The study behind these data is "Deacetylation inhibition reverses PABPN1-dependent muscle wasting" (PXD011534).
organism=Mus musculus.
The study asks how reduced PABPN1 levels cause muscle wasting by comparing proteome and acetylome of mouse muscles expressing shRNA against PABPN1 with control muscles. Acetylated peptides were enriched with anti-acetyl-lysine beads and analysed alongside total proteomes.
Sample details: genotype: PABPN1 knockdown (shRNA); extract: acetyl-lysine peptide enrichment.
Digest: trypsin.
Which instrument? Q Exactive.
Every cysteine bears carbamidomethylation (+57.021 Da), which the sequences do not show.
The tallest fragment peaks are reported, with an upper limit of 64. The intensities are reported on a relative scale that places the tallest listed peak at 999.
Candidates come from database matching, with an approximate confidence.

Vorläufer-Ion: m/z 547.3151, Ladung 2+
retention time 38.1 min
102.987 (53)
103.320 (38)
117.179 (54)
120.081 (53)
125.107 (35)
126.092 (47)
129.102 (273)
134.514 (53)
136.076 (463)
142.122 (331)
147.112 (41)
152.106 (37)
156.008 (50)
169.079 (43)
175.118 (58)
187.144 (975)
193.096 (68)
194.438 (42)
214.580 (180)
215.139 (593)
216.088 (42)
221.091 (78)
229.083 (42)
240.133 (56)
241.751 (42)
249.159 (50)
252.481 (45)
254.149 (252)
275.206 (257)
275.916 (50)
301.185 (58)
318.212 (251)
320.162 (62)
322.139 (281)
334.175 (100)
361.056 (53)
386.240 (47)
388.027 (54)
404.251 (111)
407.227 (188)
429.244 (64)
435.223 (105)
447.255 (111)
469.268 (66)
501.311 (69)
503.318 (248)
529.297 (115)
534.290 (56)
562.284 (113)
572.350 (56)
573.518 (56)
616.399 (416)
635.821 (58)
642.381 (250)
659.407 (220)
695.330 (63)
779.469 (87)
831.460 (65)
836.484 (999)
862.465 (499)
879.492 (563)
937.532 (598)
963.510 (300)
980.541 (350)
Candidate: ITGYIVEK(+43.01)K (prob. 85%)
PTMs: carbamylation on K8 | Chemical formula: C50H84N12O15 | Error: -2.1 ppm | Matched intensity: 56% | Bond coverage: 6 of 8 | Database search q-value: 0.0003 | Protein match: Titin (Ttn, A2ASS6) | Observed mass: 1092.616 Da | Order taken from the database: G3-Y4, I5-V6
Peak labels:
102.987 (53) (?)
103.320 (38) (?)
117.179 (54) (?)
120.081 (53) (?)
125.107 (35) (?)
126.092 (47) (?)
129.102 (273) (y1-H2O)
134.514 (53) (?)
136.076 (463) (immonium Y)
142.122 (331) (?)
147.112 (41) (y1)
152.106 (37) (?)
156.008 (50) (?)
169.079 (43) (?)
175.118 (58) (?)
187.144 (975) (a2)
193.096 (68) (int(GY-CO))
194.438 (42) (?)
214.580 (180) (?)
215.139 (593) (b2)
216.088 (42) (?)
221.091 (78) (int(GY))
229.083 (42) (?)
240.133 (56) (?)
241.751 (42) (?)
249.159 (50) (?)
252.481 (45) (?)
254.149 (252) (b3-H2O)
275.206 (257) (?)
275.916 (50) (?)
301.185 (58) (y2-NH3)
318.212 (251) (y2)
320.162 (62) (?)
322.139 (281) (int(TGY))
334.175 (100) (int(GYI))
361.056 (53) (?)
386.240 (47) (?)
388.027 (54) (?)
404.251 (111) (?)
407.227 (188) (a4)
429.244 (64) (y3-H2O)
435.223 (105) (b4)
447.255 (111) (y3)
469.268 (66) (?)
501.311 (69) (?)
503.318 (248) (?)
529.297 (115) (y4-NH3)
534.290 (56) (?)
562.284 (113) (?)
572.350 (56) (?)
573.518 (56) (?)
616.399 (416) (?)
635.821 (58) (?)
642.381 (250) (y5-NH3)
659.407 (220) (y5)
695.330 (63) (?)
779.469 (87) (?)
831.460 (65) (?)
836.484 (999) (?)
862.465 (499) (y7-NH3)
879.492 (563) (y7)
937.532 (598) (?)
963.510 (300) (y8-NH3)
980.541 (350) (y8)